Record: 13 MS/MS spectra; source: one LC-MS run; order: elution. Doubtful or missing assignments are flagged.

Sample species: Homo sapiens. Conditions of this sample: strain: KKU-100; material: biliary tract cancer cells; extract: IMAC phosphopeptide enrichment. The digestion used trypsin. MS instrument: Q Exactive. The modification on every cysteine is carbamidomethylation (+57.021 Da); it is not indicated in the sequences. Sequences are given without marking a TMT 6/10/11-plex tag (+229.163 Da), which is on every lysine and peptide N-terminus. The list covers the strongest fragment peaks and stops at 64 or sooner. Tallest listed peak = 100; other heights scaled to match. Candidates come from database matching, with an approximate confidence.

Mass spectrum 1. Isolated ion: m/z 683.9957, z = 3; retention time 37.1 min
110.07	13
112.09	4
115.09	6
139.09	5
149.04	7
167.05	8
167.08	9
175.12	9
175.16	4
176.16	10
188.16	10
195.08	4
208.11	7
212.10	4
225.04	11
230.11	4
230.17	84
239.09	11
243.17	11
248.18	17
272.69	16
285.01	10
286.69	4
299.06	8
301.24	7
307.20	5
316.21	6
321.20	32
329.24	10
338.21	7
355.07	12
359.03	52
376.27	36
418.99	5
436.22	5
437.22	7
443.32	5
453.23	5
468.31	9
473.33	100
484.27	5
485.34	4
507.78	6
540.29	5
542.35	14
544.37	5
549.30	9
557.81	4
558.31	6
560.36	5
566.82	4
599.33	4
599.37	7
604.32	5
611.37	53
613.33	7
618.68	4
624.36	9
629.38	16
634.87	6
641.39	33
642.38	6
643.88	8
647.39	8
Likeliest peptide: VRSS[Phospho]PSGNTQSS[Phospho]PK (40%); else VRSS[Phospho]PSGNTQS[Phospho]SPK (25%); else VRSS[Phospho]PS[Phospho]GNTQSSPK (15%)
These differ only in where the modification sits.
What each peak is for the leading candidate:
R-NH3 immonium: 112.09
tag ion: 230.17
b2^2: 243.17
b3^2: 286.69
a1: 301.24
b4-H3PO4^2: 321.20
b1: 329.24
y1: 376.27
b6-H2O^2: 453.23
b2-NH3: 468.31
y2: 473.33
b2: 485.34
y3-H3PO4: 542.35
a3: 544.37
b9-H3PO4^2: 549.30
b10-H3PO4^2: 613.33
y4-H3PO4: 629.38
b4-H3PO4: 641.39

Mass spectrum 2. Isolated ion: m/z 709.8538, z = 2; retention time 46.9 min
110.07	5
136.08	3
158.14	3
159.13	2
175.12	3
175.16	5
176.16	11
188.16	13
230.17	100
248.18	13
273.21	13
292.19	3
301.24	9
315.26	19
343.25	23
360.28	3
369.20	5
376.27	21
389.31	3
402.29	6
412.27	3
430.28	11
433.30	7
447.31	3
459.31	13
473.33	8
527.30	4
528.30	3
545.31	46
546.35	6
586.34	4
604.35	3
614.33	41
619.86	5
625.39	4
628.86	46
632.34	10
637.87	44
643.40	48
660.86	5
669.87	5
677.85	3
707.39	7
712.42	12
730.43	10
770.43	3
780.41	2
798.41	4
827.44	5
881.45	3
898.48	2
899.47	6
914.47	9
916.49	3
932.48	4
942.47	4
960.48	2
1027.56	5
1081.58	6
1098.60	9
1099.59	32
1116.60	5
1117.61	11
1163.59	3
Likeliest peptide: LSDS[Phospho]PSM[Oxidation]K (90%); else LSDSPS[Phospho]M[Oxidation]K (5%)
These differ only in where the modification sits.
Error: +0.0 ppm
What each peak is for the leading candidate:
tag ion: 230.17
a1: 315.26
b1: 343.25
y1: 376.27
a2: 402.29
b2-H2O: 412.27
b2: 430.28
y2-CH4SO: 459.31
b3-H2O: 527.30
b3: 545.31
y3-CH4SO: 546.35
b4-H3PO4: 614.33
y4-CH4SO: 643.40
parent-H3PO4^2: 660.86
parent-CH4SO^2: 677.85
y4: 707.39
b6-H3PO4: 798.41

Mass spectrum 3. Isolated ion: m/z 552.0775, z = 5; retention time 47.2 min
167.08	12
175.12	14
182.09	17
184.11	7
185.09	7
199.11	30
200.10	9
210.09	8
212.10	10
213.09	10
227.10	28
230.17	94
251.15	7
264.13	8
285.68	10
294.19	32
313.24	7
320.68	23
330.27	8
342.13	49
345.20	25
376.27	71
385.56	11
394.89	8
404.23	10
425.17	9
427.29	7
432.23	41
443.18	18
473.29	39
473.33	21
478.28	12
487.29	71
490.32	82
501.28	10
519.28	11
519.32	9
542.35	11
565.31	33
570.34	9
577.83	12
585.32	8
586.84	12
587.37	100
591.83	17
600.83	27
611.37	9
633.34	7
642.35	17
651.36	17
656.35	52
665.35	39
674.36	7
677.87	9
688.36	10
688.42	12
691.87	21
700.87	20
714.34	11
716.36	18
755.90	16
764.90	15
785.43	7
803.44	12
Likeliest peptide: DSPSKSS[Phospho]AEAQTPEDTPNK (45%); else DSPS[Phospho]KSSAEAQTPEDTPNK (25%); else DSPSKS[Phospho]SAEAQTPEDTPNK (25%)
These differ only in where the modification sits.
What each peak is for the leading candidate:
int. SP-H2O: 167.08
int. PN-CO: 184.11
int. SP: 185.09
int. TP: 199.11
int. AQ: 200.10
int. PN: 212.10
int. PE: 227.10
tag ion: 230.17
y3-NH3^2: 285.68
y3^2: 294.19
int. PED: 342.13
b1: 345.20
y1: 376.27
a2: 404.23
b2: 432.23
int. TPED: 443.18
y2-NH3: 473.29
b5-H2O^2: 478.28
b5^2: 487.29
y2: 490.32
a3: 501.28
int. PSK: 542.35
b7-H3PO4^2: 565.31
y3-NH3: 570.34
y3: 587.37
b8-H3PO4^2: 600.83
y4: 688.42
b10-H3PO4^2: 700.87
b9^2: 714.34
b11-H3PO4^2: 764.90
y5-H2O: 785.43
y5: 803.44

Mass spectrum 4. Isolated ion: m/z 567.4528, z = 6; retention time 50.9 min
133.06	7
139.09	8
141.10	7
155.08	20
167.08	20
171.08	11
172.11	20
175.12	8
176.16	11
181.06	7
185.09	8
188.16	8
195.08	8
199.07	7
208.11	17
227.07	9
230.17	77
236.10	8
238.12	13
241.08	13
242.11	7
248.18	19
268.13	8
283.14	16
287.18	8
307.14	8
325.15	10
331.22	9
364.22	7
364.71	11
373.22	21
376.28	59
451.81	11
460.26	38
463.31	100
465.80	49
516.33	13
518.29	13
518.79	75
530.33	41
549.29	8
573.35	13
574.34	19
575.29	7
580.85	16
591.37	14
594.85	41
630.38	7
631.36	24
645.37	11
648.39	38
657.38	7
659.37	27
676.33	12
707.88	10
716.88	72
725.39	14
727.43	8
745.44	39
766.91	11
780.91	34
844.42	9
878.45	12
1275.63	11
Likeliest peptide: TEIKEEEDQPSTSATQSS[Phospho]PAPGQSK (40%); else TEIKEEEDQPSTSATQS[Phospho]SPAPGQSK (15%); else TEIKEEEDQPSTS[Phospho]ATQSSPAPGQSK (15%); else TEIKEEEDQPS[Phospho]TSATQSSPAPGQSK (10%)
These differ only in where the modification sits.
What each peak is for the leading candidate:
int. PG: 155.08
int. PS-H2O: 167.08
int. PS: 185.09
tag ion: 230.17
int. PGQ: 283.14
y3-H2O^2: 287.18
b1: 331.22
y5-H2O^2: 364.22
y5-NH3^2: 364.71
y5^2: 373.22
y1: 376.28
b2: 460.26
y2: 463.31
b4^2: 465.80
b5^2: 530.33
b3: 573.35
y3-NH3: 574.34
y3: 591.37
b6^2: 594.85
y4-H2O: 630.38
y4-NH3: 631.36
y4: 648.39
b7^2: 659.37
b8-H2O^2: 707.88
b8^2: 716.88
y5-H2O: 727.43
y5: 745.44
b9^2: 780.91

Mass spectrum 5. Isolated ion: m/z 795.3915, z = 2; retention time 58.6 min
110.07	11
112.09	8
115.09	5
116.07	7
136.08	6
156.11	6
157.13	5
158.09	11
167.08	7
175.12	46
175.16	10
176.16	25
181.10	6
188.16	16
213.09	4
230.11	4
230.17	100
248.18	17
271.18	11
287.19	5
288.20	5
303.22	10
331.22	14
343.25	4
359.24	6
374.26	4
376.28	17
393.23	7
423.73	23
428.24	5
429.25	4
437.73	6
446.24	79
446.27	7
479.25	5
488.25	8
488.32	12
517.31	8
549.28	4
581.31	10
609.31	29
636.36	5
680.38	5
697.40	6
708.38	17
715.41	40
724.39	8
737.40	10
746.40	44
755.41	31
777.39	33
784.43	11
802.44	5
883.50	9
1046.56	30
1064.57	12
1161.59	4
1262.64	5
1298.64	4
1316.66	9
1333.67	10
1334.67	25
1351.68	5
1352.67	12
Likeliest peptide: TDYVS[Phospho]PTASALR (99%)
Error: -1.0 ppm
What each peak is:
R-NH3 immonium: 112.09
Y immonium: 136.08
y1-NH3: 158.09
y1: 175.12
int. ASA: 230.11
tag ion: 230.17
y2-NH3: 271.18
y2: 288.20
a1: 303.22
b1: 331.22
y3: 359.24
b2-H2O: 428.24
y4-NH3: 429.25
b2: 446.24
y4: 446.27
y5: 517.31
a3: 581.31
b3: 609.31
a4: 680.38
y7-H2O: 697.40
b4: 708.38
y7: 715.41
parent-H3PO4^2: 746.40
b5-H3PO4: 777.39
y8-H3PO4: 784.43
y9-H3PO4: 883.50
y10-H3PO4: 1046.56
y11-H3PO4: 1161.59

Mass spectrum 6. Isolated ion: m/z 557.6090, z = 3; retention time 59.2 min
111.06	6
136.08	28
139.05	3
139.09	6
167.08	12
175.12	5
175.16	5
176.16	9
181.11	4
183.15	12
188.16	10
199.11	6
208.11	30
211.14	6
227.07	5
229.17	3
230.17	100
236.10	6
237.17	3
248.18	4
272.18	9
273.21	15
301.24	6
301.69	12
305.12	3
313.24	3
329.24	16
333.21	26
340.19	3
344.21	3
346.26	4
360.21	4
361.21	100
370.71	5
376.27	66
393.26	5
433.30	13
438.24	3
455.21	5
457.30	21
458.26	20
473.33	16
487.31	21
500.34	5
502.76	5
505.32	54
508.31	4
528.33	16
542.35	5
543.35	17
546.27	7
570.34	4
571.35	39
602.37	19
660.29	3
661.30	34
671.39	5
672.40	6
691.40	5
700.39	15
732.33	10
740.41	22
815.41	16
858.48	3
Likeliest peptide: MPIEDSS[Phospho]PEK (90%); else MPIEDS[Phospho]SPEK (10%)
These differ only in where the modification sits.
Error: +0.7 ppm
What each peak is for the leading candidate:
int. PI-CO: 183.15
int. PI: 211.14
tag ion: 230.17
y3^2: 301.69
a1: 333.21
int. PIE: 340.19
b1: 361.21
y1: 376.27
int. PIED: 455.21
b2: 458.26
y2-H2O: 487.31
y2: 505.32
a3: 543.35
b3: 571.35
y3: 602.37
y4-H3PO4: 671.39
a4: 672.40
b4: 700.39
b5: 815.41

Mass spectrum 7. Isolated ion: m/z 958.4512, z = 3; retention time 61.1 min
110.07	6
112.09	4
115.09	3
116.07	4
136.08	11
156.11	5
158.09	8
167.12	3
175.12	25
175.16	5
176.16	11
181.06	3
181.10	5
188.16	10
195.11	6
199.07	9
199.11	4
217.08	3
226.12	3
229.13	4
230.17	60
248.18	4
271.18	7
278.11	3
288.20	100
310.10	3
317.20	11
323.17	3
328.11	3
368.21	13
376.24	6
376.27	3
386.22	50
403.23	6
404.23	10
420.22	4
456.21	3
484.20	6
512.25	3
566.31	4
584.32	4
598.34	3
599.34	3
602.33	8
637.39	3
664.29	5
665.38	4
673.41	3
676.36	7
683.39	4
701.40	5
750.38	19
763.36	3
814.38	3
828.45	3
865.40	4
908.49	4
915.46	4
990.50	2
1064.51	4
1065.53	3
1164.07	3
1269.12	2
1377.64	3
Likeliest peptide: SSPTVYNSPT[Phospho]DKEDYM[Oxidation]TDLR (40%); else SSPTVYNS[Phospho]PTDKEDYM[Oxidation]TDLR (25%); else SSPTVYNSPTDKEDY[Phospho]M[Oxidation]TDLR (10%); else SSPTVY[Phospho]NSPTDKEDYM[Oxidation]TDLR (5%)
These differ only in where the modification sits.
What each peak is for the leading candidate:
R-NH3 immonium: 112.09
Y immonium: 136.08
y1-NH3: 158.09
y1: 175.12
int. PT-H2O: 181.10
int. TD-H2O: 199.07
int. PT: 199.11
int. TD: 217.08
tag ion: 230.17
y2-NH3: 271.18
int. YN: 278.11
y2: 288.20
b1: 317.20
a2: 376.24
b2-H2O: 386.22
y3: 403.23
b2: 404.23
b4-H2O: 584.32
b4: 602.33
a5: 673.41
b5-H2O: 683.39
b5: 701.40
y6-CH4SO: 750.38
y6: 814.38
y7-CH4SO: 865.40
b8: 1065.53

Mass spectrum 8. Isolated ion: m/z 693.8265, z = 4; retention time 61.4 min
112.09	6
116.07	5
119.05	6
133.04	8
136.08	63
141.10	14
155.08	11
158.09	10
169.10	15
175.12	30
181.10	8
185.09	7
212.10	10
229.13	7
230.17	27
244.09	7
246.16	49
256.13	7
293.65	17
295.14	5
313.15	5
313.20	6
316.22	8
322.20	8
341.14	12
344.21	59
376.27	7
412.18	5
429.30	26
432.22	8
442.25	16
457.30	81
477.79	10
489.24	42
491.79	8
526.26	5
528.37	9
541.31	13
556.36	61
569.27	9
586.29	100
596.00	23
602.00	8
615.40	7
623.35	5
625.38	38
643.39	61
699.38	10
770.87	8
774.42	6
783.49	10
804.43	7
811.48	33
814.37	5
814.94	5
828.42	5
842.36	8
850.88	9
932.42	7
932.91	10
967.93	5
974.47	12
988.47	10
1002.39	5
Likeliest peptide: NLVSPAYCTQES[Phospho]REEIPGGEAR (60%); else NLVSPAYCT[Phospho]QESREEIPGGEAR (40%)
These differ only in where the modification sits.
What each peak is for the leading candidate:
R-NH3 immonium: 112.09
C(cam) immonium: 133.04
Y immonium: 136.08
int. PA-CO: 141.10
int. PG: 155.08
y1-NH3: 158.09
int. PA: 169.10
y1: 175.12
int. SP: 185.09
int. PGG: 212.10
y2-NH3: 229.13
tag ion: 230.17
int. GGE: 244.09
y2: 246.16
int. SPA: 256.13
y6^2: 293.65
a1: 316.22
int. PGGE: 341.14
b1: 344.21
int. PGGEA: 412.18
a2: 429.30
y4: 432.22
b2: 457.30
y5: 489.24
a3: 528.37
b3: 556.36
y6-NH3: 569.27
y6: 586.29
a4: 615.40
b4-H2O: 625.38
b4: 643.39
y7: 699.38
y14-H3PO4^2: 770.87
a6: 783.49
b6: 811.48
y8: 828.42
y15-H3PO4^2: 850.88
y16-H3PO4^2: 932.42
y16-H3PO4^2 M+1: 932.91
y17-H3PO4^2: 967.93
b15-H3PO4^2: 988.47

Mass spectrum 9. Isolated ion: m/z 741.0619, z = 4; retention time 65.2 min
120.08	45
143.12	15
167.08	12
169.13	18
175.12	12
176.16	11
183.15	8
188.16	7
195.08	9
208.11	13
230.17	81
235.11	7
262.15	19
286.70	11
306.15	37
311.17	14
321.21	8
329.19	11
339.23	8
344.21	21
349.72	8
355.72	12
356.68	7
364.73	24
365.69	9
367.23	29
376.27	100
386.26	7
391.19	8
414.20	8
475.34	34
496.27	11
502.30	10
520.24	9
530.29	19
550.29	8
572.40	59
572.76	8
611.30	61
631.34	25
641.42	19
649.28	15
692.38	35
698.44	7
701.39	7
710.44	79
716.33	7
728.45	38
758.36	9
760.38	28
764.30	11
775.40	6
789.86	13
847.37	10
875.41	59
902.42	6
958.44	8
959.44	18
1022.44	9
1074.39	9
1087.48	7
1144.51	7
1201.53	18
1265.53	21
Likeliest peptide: HEDFSGGIDFKGS[Phospho]S[Phospho]DDEEESR (80%); else HEDFS[Phospho]GGIDFKGSS[Phospho]DDEEESR (10%); else HEDFS[Phospho]GGIDFKGS[Phospho]SDDEEESR (5%)
These differ only in where the modification sits.
What each peak is for the leading candidate:
F immonium: 120.08
y1: 175.12
tag ion: 230.17
y2: 262.15
b3^2: 306.15
a1: 339.23
b1: 367.23
y3: 391.19
b5-H2O^2: 414.20
b2: 496.27
y4: 520.24
b3: 611.30
y5: 649.28
b4: 758.36
y6: 764.30
b6: 902.42
b13^2: 958.44
b7: 959.44

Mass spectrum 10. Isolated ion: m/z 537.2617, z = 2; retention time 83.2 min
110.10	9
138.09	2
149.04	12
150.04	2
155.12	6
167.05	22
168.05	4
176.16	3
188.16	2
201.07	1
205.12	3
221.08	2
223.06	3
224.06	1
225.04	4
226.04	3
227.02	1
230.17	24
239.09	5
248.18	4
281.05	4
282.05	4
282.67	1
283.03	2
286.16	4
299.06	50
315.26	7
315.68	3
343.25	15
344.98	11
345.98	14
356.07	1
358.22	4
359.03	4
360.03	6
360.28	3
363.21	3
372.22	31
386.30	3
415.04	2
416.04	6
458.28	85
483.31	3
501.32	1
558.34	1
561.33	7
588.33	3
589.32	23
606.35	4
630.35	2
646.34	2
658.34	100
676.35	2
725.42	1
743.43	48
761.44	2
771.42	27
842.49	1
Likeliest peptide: LDMS[Phospho]LVS (90%); else LDMSLVS[Phospho] (5%)
These differ only in where the modification sits.
Error: +0.9 ppm
What each peak is for the leading candidate:
y2: 205.12
tag ion: 230.17
a1: 315.26
b1: 343.25
b2: 458.28
a3: 561.33
b3: 589.32
b4-H3PO4: 658.34
b5-H3PO4: 771.42

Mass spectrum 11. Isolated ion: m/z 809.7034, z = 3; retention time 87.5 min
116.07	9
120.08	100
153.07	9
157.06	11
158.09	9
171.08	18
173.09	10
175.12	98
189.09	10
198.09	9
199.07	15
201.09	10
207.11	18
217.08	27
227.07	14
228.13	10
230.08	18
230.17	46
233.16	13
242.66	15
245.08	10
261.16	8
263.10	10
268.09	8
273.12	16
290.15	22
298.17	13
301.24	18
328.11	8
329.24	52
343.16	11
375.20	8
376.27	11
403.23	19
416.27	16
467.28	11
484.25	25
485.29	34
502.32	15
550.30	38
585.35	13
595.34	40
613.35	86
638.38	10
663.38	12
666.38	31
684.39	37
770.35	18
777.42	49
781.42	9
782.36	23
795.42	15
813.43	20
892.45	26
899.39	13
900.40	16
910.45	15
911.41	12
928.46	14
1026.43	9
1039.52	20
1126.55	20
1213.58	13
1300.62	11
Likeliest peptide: VSS[Phospho]QAEDTSSSFDNLFIDR (98%)
Error: +1.7 ppm
What each peak is:
F immonium: 120.08
y1-NH3: 158.09
int. TS-H2O: 171.08
int. AE-CO: 173.09
y1: 175.12
int. TS: 189.09
int. DT-H2O: 199.07
int. AE: 201.09
int. DT: 217.08
int. ED-H2O: 227.07
int. NL: 228.13
int. DN: 230.08
tag ion: 230.17
int. LF-CO: 233.16
int. ED: 245.08
int. LF: 261.16
int. FD: 263.10
y2-NH3: 273.12
y2: 290.15
a1: 301.24
b1: 329.24
int. DNL: 343.16
int. NLF: 375.20
y3: 403.23
b2: 416.27
b3-H3PO4: 485.29
y4: 550.30
b4-H3PO4: 613.35
y5: 663.38
b5-H3PO4: 684.39
y6: 777.42
b5: 782.36
b6-H3PO4: 813.43
y7: 892.45
b6: 911.41
b7-H3PO4: 928.46
b7: 1026.43
y8: 1039.52
y9: 1126.55
y10: 1213.58
y11: 1300.62

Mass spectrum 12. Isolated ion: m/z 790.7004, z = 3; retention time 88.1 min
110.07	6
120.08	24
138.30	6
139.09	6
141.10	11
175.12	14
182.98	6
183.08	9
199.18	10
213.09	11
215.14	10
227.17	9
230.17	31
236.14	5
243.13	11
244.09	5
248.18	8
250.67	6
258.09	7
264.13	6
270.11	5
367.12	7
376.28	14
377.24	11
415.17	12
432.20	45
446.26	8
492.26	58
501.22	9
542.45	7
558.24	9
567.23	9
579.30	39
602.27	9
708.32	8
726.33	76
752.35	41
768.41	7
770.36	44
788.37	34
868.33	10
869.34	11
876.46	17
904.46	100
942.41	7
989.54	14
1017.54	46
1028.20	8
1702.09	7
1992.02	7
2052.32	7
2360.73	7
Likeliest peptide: FDSPDLLLEAGDPATS[Phospho]PCR (95%)
Error: -0.8 ppm
What each peak is:
F immonium: 120.08
y1: 175.12
int. LL-CO: 199.18
int. PD: 213.09
int. LE-CO: 215.14
int. LL: 227.17
tag ion: 230.17
int. LE: 243.13
int. AGD: 244.09
int. PC: 258.09
int. GDP: 270.11
b1: 377.24
y3-NH3: 415.17
y3: 432.20
b2: 492.26
y4-H3PO4: 501.22
b3: 579.30
y5-H3PO4: 602.27
y7-H3PO4: 770.36
y7: 868.33
a6: 876.46
b6: 904.46
y9-H3PO4: 942.41
a7: 989.54
b7: 1017.54

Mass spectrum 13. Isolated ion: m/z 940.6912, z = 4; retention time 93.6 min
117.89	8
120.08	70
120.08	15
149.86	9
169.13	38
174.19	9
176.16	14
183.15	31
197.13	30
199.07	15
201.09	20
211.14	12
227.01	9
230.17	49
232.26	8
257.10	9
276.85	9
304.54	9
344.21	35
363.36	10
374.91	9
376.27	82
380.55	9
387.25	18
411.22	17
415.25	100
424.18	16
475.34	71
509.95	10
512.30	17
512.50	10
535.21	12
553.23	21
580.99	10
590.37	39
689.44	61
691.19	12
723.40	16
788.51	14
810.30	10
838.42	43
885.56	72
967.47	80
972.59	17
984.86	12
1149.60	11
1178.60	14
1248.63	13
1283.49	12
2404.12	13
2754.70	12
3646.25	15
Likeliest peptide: NAPPGGDEPLAETES[Phospho]ES[Phospho]EAELAGFSPVVDVK (30%); else NAPPGGDEPLAET[Phospho]ES[Phospho]ESEAELAGFSPVVDVK (25%); else NAPPGGDEPLAET[Phospho]ESES[Phospho]EAELAGFSPVVDVK (25%)
These differ only in where the modification sits.
What each peak is for the leading candidate:
F immonium: 120.08
int. PV-CO: 169.13
int. PL-CO: 183.15
int. PV: 197.13
int. AE: 201.09
int. PL: 211.14
tag ion: 230.17
b1: 344.21
y1: 376.27
a2: 387.25
int. EPLA: 411.22
b2: 415.25
int. PPGGD: 424.18
y2: 475.34
b3: 512.30
int. PPGGDE: 553.23
y3: 590.37
y4: 689.44
b6: 723.40
y5: 788.51
b7: 838.42
y6: 885.56
b8: 967.47
y7: 972.59
b11: 1248.63